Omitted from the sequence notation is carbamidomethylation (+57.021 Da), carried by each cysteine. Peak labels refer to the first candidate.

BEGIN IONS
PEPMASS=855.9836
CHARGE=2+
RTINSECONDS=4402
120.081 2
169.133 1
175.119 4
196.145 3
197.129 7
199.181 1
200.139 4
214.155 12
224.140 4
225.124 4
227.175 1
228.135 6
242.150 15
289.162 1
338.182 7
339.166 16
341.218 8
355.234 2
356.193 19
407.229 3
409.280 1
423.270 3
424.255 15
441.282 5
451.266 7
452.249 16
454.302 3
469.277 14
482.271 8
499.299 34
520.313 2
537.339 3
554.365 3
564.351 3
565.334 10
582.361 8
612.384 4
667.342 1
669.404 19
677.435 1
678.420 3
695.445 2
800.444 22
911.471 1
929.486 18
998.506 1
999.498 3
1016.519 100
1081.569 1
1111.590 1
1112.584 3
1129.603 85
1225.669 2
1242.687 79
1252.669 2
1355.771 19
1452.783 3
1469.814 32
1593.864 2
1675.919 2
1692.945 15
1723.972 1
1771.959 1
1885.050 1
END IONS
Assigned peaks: 175.119 [y1]; 289.162 [y2]; 499.299 [y4]; 612.384 [y5]; 669.404 [y6]; 800.444 [y7]; 929.486 [y8]; 1016.519 [y9]; 1129.603 [y10]; 1242.687 [y11]; 1355.771 [y12]; 1469.814 [y13]; 242.150 [b2]; 356.193 [b3]; 469.277 [b4]; 582.361 [b5]; 695.445 [b6]; 482.271 [y4-NH3]; 911.471 [y8-H2O]; 998.506 [y9-H2O]; 999.498 [y9-NH3]; 1111.590 [y10-H2O]; 1112.584 [y10-NH3]; 1225.669 [y11-NH3]; 1452.783 [y13-NH3]; 224.140 [b2-H2O]; 225.124 [b2-NH3]; 338.182 [b3-H2O]; 339.166 [b3-NH3]; 451.266 [b4-H2O]; 452.249 [b4-NH3]; 564.351 [b5-H2O]; 565.334 [b5-NH3]; 677.435 [b6-H2O]; 678.420 [b6-NH3]; 1081.569 [b10-H2O]; 214.155 [a2]; 441.282 [a4]; 554.365 [a5]; 199.181 [internal IL-CO]; 200.139 [internal LN-CO]; 227.175 [internal IL]; 228.135 [internal LN]; 341.218 [internal LNI]; 454.302 [internal LNIL]
Peptide call: QLNILISEMGLPLNR
Probability: 99%
Other candidates: nothing close
Cleavages seen: 12 of 14; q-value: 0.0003; Order not fixed by the main ion series: Q1-L2, P12-L13

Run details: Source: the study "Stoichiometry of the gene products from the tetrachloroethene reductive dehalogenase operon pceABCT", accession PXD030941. Digestion protease: trypsin. The measurements were made on Orbitrap Exploris 480.